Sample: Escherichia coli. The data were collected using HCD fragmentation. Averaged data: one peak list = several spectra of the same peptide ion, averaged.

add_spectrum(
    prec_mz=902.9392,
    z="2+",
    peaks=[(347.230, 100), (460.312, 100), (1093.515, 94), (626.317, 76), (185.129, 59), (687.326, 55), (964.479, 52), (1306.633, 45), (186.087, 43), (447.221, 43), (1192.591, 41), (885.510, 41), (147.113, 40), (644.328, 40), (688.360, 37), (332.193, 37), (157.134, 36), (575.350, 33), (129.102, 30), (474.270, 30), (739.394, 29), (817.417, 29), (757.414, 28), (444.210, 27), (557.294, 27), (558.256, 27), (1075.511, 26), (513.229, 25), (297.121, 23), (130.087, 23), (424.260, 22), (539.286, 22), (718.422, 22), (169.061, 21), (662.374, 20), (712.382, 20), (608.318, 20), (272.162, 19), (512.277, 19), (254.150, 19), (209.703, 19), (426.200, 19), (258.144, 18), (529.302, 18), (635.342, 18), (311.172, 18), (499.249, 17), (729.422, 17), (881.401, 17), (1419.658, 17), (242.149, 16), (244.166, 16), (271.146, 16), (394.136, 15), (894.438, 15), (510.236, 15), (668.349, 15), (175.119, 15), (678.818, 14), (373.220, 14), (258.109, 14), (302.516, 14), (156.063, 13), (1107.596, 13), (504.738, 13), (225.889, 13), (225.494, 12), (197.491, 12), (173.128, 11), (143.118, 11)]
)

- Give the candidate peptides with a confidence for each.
  LAEGQNVEFEIQDGQK, probability 0.99

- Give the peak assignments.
  1093.515 y9
185.129 b2
964.479 y8
1306.633 y11
447.221 y4
1192.591 y10
147.113 y1
688.360 y6
332.193 y3
157.134 a2
129.102 y1-H2O
817.417 y7
558.256 y5-NH3
1075.511 y9-H2O
130.087 y1-NH3
258.144 y2-NH3
499.249 b5
894.438 precursor-NH3++
258.109 int. AEG

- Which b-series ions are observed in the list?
  b2 and b5.

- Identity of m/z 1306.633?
  m/z 1306.633 is labelled y11, which refers to the last 11 residues (NVEFEIQDGQK), charge 1+.